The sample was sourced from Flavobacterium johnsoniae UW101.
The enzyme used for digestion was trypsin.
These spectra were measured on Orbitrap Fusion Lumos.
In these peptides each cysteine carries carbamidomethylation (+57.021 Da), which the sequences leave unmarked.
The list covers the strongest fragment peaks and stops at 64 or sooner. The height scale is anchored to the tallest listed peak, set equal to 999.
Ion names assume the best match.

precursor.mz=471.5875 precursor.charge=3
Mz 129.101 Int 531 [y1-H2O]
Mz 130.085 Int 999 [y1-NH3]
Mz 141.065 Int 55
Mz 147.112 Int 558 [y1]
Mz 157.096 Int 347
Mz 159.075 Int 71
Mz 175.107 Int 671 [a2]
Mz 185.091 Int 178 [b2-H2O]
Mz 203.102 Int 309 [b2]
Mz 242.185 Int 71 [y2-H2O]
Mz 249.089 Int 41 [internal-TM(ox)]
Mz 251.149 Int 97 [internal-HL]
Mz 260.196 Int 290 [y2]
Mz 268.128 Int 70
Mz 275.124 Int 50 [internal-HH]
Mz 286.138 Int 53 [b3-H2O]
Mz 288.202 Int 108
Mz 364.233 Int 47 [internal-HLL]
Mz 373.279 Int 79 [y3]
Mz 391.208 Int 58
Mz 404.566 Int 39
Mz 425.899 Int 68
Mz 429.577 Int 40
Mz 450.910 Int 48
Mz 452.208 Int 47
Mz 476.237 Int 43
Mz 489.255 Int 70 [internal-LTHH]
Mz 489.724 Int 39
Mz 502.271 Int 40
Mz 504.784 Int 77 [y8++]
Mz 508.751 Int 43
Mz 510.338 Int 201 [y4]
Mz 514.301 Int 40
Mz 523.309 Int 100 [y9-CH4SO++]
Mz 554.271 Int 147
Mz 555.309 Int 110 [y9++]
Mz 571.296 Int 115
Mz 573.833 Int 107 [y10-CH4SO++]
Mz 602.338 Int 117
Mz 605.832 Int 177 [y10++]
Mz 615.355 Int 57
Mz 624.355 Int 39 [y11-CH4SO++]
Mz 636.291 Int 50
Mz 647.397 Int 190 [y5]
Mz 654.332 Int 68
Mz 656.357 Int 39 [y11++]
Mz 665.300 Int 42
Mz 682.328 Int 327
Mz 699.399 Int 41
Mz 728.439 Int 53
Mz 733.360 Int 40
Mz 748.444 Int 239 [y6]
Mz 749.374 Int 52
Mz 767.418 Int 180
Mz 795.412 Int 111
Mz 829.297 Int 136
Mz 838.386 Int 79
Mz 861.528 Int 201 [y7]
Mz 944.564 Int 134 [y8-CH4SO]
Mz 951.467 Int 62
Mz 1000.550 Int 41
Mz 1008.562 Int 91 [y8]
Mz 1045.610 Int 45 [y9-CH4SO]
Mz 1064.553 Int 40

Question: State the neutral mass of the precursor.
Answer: From (m/z − 1.00728) × 3 we get 1411.741 Da.

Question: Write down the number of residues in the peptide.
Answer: It contains 12 residues.

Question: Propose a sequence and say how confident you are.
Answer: TTTTM(ox)LTHHLLK (prob. 0.99)

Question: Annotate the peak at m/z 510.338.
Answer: m/z 510.338 is labelled y4, which refers to the last 4 residues (HLLK), charge 1+.

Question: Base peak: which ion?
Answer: What appears at m/z 130.085 is y1-NH3, namely the last residue (K), charge 1+ after loss of ammonia.

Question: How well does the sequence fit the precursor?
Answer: The error is -6.1 ppm relative to the theoretical m/z of 471.5904.